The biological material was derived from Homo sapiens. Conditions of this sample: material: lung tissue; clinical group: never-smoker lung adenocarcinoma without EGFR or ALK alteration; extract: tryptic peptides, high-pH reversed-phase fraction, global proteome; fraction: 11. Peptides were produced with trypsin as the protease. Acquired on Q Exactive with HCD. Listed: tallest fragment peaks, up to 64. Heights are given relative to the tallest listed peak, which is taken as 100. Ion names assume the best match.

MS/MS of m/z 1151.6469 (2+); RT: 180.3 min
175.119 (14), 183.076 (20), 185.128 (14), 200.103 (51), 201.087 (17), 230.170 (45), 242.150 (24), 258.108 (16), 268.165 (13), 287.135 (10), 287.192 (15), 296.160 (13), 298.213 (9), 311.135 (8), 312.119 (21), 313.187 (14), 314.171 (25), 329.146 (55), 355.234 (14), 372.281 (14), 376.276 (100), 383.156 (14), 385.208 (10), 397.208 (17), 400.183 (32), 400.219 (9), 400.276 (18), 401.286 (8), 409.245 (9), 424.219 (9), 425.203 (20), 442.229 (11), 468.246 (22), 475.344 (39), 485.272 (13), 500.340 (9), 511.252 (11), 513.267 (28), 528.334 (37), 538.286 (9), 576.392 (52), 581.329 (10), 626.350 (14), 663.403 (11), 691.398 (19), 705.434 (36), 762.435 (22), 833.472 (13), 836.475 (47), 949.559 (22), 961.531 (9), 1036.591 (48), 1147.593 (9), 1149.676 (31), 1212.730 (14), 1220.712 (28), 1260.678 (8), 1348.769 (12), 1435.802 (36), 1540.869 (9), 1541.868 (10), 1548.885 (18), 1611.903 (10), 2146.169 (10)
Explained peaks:
175.119: y1 +R
401.286: y3 +LL
1212.730: y11
1540.869: y14 +AQE
1611.903: y15 +A
287.192: b1 +[TMT6plex]-G
400.276: b2 +L
528.334: b3 +Q
691.398: b4 +Y
762.435: b5 +A
833.472: b6 +A
961.531: b7 +Q
1147.593: b9 +EG
1260.678: b10 +L
372.281: a2
500.340: a3
663.403: a4
230.170: intact tag
1541.868: y14 iso1
Top candidate: [TMT6plex]-GLQYAAQEGLLALQSELLR
Confidence: 0.99
Chemical formula: C100[13C]4H173N26[15N]O31
Precursor mass error: -4.5 ppm
Share of listed intensity explained: 22%
Precursor neutral mass: 2301.279 Da